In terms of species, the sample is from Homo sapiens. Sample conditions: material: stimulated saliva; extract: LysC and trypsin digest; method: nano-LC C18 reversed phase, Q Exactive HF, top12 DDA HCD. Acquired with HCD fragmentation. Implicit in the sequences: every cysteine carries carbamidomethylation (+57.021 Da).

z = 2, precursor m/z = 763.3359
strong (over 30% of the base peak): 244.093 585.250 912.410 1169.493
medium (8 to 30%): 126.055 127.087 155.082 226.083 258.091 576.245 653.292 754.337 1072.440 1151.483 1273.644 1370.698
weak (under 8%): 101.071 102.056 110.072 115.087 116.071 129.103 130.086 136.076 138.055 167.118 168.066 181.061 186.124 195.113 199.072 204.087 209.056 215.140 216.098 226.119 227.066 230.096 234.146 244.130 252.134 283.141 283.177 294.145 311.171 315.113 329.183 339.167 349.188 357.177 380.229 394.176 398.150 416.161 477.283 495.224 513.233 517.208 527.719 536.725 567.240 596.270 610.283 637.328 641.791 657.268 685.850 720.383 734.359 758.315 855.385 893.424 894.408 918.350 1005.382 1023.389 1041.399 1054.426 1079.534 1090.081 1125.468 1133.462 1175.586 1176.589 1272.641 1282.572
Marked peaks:
- y2, 234.146
- y3, 394.176
- y4, 495.224
- y5, 596.270
- y6, 653.292
- y7, 754.337
- y8, 855.385
- y9, 912.410
- y10, 1072.440
- y10 2+, 536.725
- y11, 1169.493
- y11 2+, 585.250
- y12, 1282.572
- y12 2+, 641.791
- b2, 244.093
- b3, 357.177
- y1-H2O, 129.103
- y1-NH3, 130.086
- y10-H2O, 1054.426
- y10-H2O 2+, 527.719
- y11-H2O, 1151.483
- y11-H2O 2+, 576.245
- b2-H2O, 226.083
- b2-NH3, 227.066
- b3-H2O, 339.167
- a1, 102.056
- a2, 216.098
- a3, 329.183
- int. PC-CO, 230.096
- int. PC, 258.091
- int. PCG, 315.113
- int. PCGT, 416.161
- int. PCGTT, 517.208
Candidate: ENIPCGTTGTTCSK
Assignment confidence: 99%
Molecular formula: C59H100N18O25S2
Monoisotopic mass: 1524.6548 Da
Explained intensity: 67%
Bonds covered: 11 of 13
Taxon: Homo sapiens
Residues the ladder does not order: E1-N2, S13-K14